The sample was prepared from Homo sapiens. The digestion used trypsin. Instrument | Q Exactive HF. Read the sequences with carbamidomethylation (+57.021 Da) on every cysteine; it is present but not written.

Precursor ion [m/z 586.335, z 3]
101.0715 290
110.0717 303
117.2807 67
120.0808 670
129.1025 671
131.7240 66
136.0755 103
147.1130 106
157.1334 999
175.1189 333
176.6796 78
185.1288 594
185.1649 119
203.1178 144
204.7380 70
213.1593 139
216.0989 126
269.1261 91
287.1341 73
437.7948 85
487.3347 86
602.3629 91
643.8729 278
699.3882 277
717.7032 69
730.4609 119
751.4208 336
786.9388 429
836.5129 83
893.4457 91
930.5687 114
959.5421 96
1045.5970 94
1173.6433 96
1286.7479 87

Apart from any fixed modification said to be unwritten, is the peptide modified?
No modification to report.

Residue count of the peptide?
Peptide length = 16 residues.

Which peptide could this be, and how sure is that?
ALASQLQDSLKDLKAR
Assignment confidence: secure, 99%

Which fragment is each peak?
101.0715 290 imm(Q)
110.0717 303 unknown
117.2807 67 unknown
120.0808 670 unknown
129.1025 671 unknown
131.7240 66 unknown
136.0755 103 unknown
147.1130 106 unknown
157.1334 999 a2
175.1189 333 y1
176.6796 78 unknown
185.1288 594 b2
185.1649 119 unknown
203.1178 144 unknown
204.7380 70 unknown
213.1593 139 unknown
216.0989 126 internal SQ
269.1261 91 internal ASQ-H2O
287.1341 73 internal ASQ
437.7948 85 unknown
487.3347 86 y4
602.3629 91 y5
643.8729 278 y11^2
699.3882 277 y12-NH3^2
717.7032 69 unknown
730.4609 119 y6
751.4208 336 y13^2
786.9388 429 y14^2
836.5129 83 unknown
893.4457 91 unknown
930.5687 114 y8
959.5421 96 unknown
1045.5970 94 y9
1173.6433 96 y10
1286.7479 87 y11